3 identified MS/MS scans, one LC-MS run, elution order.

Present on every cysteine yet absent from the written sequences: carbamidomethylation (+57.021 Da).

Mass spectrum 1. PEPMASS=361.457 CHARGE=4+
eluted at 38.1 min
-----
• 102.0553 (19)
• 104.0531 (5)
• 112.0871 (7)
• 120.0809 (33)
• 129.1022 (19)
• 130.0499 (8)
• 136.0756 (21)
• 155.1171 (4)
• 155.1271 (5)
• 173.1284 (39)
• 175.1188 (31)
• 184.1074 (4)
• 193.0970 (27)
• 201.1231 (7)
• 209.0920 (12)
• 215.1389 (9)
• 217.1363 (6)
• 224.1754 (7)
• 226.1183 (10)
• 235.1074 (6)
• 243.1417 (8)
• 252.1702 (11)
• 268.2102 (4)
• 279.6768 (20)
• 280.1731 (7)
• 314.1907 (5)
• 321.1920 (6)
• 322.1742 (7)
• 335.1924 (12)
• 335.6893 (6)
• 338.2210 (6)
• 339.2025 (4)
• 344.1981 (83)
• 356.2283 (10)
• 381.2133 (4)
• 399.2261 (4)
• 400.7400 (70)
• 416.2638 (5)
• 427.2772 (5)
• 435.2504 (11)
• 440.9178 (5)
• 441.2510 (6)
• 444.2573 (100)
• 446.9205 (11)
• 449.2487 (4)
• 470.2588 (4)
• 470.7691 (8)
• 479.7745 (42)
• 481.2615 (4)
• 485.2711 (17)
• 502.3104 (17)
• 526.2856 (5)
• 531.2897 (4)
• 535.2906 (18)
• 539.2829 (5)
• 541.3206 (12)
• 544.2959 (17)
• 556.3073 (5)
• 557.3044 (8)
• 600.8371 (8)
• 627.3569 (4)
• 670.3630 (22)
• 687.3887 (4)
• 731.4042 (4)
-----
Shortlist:
1. NKLEASIENLRR (99%)
Bonds covered: 8 of 11 | From protein: Ras GTPase-activating-like protein IQGAP2 (IQGAP2, Q13576) | Measured neutral mass: 1441.799 Da
Fragment matches:
Imm-E: 102.0553
Imm-R-NH3: 112.0871
internal-SI-CO: 173.1284
y1: 175.1188
internal-SI: 201.1231
b2-NH3: 226.1183
b2: 243.1417
y4^2+: 279.6768
y2-NH3: 314.1907
b6^2+: 322.1742
y5-H2O^2+: 335.1924
b3-H2O: 338.2210
b3-NH3: 339.2025
y5^2+: 344.1981
b3: 356.2283
y6^2+: 400.7400
y3-NH3: 427.2772
y7-H2O^2+: 435.2504
y7^2+: 444.2573
internal-IENL: 470.2588
y8-H2O^2+: 470.7691
y8^2+: 479.7745
b4: 485.2711
y9-H2O^2+: 535.2906
b5-NH3: 539.2829
y4-NH3: 541.3206
y9^2+: 544.2959
b5: 556.3073
y10^2+: 600.8371
y5-NH3: 670.3630
y5: 687.3887

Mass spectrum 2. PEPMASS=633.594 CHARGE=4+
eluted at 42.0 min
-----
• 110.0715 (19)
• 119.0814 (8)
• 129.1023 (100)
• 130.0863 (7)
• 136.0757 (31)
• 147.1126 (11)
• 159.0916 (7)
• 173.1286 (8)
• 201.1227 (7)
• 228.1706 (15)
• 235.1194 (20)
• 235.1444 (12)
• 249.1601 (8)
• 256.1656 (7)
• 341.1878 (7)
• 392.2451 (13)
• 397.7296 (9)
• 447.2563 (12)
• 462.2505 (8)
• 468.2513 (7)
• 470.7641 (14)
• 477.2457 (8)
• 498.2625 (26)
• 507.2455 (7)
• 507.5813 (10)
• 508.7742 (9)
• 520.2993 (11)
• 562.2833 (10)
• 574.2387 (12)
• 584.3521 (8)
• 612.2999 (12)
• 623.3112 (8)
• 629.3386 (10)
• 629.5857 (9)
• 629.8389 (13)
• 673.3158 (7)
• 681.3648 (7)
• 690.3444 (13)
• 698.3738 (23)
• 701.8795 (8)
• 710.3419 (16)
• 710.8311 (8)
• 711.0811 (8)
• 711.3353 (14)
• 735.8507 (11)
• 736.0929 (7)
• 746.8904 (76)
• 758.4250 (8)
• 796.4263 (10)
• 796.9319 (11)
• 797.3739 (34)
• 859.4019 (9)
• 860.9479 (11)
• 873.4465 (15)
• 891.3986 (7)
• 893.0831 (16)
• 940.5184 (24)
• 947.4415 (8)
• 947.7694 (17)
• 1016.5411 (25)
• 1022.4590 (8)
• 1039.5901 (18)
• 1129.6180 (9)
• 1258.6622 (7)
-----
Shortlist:
1. RKDLANLEVPHELPTKQDGSGVK (99%)
Bonds covered: 12 of 22 | From protein: Transcriptional repressor p66-beta (GATAD2B, Q8WXI9) | Measured neutral mass: 2530.347 Da
Fragment matches:
Imm-H: 110.0715
y1-H2O: 129.1023
y1-NH3: 130.0863
y1: 147.1126
y2-H2O: 228.1706
internal-PH: 235.1194
b6-NH3^2+: 341.1878
b7-NH3^2+: 397.7296
y5: 447.2563
b8-NH3^2+: 462.2505
b12^3+: 468.2513
b8^2+: 470.7641
internal-PHEL: 477.2457
y14^3+: 498.2625
y10^2+: 508.7742
b9^2+: 520.2993
y6: 562.2833
b5: 584.3521
p-NH3^4+: 629.3386
p-NH3^4+ M+1: 629.5857
y12^2+: 629.8389
y7-NH3: 673.3158
b6-NH3: 681.3648
y7: 690.3444
y13^2+: 698.3738
b12^2+: 701.8795
y14^2+: 746.8904
b13^2+: 758.4250
y15^2+: 796.4263
y15^2+ M+1: 796.9319
y16^2+: 860.9479
b8: 940.5184
y10: 1016.5411
b9: 1039.5901
y11: 1129.6180
y12: 1258.6622

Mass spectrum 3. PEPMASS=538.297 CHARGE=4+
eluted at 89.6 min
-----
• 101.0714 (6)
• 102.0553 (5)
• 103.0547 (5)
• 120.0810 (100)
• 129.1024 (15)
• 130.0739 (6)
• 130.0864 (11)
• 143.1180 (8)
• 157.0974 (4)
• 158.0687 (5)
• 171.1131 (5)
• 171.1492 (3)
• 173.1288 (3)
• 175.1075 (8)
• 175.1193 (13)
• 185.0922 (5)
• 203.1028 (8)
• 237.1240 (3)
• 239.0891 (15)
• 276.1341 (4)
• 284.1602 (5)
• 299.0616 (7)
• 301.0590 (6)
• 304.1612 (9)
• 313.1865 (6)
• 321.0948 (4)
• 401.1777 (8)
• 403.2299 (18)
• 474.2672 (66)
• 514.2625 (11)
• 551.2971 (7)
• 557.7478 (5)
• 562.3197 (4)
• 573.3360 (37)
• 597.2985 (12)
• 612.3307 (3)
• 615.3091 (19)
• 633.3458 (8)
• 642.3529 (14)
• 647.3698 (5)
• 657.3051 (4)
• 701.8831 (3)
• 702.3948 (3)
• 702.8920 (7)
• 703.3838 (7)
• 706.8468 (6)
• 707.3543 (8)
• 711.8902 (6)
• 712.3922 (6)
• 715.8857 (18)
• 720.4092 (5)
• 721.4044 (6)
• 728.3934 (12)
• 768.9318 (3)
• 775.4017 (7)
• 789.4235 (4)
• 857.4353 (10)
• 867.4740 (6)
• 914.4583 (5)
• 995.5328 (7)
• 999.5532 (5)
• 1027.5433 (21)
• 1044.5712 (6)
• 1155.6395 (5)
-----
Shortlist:
1. RDELTLEGIKQFFVAVER (99%)
Bonds covered: 15 of 17 | From protein: Eukaryotic initiation factor 4A-III (EIF4A3, P38919) | Measured neutral mass: 2149.159 Da
Fragment matches:
Imm-Q: 101.0714
Imm-E: 102.0553
Imm-F: 120.0810
internal-GI-CO: 143.1180
internal-GI: 171.1131
y1: 175.1193
internal-QF: 276.1341
y2: 304.1612
b3: 401.1777
y3: 403.2299
y4: 474.2672
b4: 514.2625
internal-KQFF: 551.2971
y9^2+: 562.3197
y5: 573.3360
b5-H2O: 597.2985
b5: 615.3091
b11-H2O^2+: 633.3458
b11^2+: 642.3529
y11^2+: 647.3698
y6-H2O: 702.3948
y12-H2O^2+: 702.8920
y6-NH3: 703.3838
y12^2+: 711.8902
y12^2+ M+1: 712.3922
b12^2+: 715.8857
y6: 720.4092
b6: 728.3934
b13^2+: 789.4235
b7: 857.4353
y7: 867.4740
b8: 914.4583
y8: 995.5328
a9: 999.5532
b9: 1027.5433
b10: 1155.6395

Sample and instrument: The origin of the sample is Homo sapiens. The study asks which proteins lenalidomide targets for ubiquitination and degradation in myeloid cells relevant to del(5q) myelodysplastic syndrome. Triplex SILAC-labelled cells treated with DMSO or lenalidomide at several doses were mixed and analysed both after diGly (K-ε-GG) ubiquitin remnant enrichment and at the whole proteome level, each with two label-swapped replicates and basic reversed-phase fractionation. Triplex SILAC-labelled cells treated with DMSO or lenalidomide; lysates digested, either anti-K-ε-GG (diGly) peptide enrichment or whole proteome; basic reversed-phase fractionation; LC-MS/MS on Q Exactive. Recorded for this sample: extract: whole proteome; method: triplex SILAC (light/medium/heavy), basic reversed-phase fractionation, Q Exactive; silac mix: light DMSO, medium lenalidomide 1 uM, heavy lenalidomide 10 uM; fraction: 02. Protein cleavage by trypsin. For these spectra the fragmentation method was HCD.